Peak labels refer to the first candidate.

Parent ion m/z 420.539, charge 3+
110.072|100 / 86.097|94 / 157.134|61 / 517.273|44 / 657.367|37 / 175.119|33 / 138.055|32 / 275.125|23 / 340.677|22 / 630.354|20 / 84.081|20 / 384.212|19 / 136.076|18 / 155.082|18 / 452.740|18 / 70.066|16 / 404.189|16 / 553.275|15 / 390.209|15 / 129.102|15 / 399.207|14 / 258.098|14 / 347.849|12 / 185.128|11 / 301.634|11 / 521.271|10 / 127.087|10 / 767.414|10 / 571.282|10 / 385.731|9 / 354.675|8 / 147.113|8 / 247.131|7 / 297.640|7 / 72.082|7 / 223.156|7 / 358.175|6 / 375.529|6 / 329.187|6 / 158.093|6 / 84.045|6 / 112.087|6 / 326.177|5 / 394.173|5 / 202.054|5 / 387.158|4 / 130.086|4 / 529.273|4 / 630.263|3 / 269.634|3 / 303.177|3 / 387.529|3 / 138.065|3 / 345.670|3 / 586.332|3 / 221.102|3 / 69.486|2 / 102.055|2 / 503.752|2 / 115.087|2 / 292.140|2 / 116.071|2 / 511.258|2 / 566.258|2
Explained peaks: immonium L/I 86.097, immonium H 110.072, immonium R-NH3 112.087, b2-CH4SO 155.082, y1-NH3 158.093, y1 175.119, internal HH-CO 247.131, internal HH 275.125, b3-CH4SO 292.140, y8(3+) 347.849, y6(2+) 384.212, y3-NH3 387.158, precursor-CH4SO(3+) 399.207, y3 404.189, y7(2+) 452.740, y4 517.273, y8(2+) 521.271, b5-CH4SO 566.258, y5 630.354, y6 767.414
Sequences that fit: {"AM(+15.99)HHHILNDR": 0.99}
Mods: oxidation on M2; Intensity explained: 51%; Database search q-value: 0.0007; Observed mass: 1258.595 Da

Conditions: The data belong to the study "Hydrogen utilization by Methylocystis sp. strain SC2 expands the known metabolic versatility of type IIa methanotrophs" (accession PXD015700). Derived from Methylocystis hydrogenophila. Experimental condition: strain: SC2; material: cells. Cleaved with trypsin. Run on Q Exactive.